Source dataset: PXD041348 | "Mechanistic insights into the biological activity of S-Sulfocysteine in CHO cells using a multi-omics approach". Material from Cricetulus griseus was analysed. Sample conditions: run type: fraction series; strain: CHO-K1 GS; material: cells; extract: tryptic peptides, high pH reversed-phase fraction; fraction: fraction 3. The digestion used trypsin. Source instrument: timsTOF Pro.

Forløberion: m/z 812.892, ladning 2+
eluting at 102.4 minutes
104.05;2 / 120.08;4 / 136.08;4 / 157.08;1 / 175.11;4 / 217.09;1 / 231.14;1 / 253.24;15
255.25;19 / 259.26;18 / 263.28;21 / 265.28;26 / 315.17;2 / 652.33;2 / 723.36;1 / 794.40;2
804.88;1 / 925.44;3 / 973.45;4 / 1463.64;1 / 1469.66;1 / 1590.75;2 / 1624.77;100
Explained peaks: {"973.45": "y8", "652.33": "b3 +(+304.21)-MTD", "723.36": "b4 +A", "794.40": "b5 +A", "925.44": "b6 +M", "1624.77": "parent", "104.05": "imm. M", "120.08": "imm. F", "136.08": "imm. Y"}
Top candidate: (+304.21)-MTDAAMFYTNR
Chance of being right: 90%
Also possible: none close
Formula: C64[13C]7H110N16[15N]2O21S2
Theoretical neutral mass: 1623.7710 Da
Backbone bonds with an ion: 4 of 10
Specificity: one end was not made by the enzyme
Residues the ladder does not order: M1-D3, F7-R11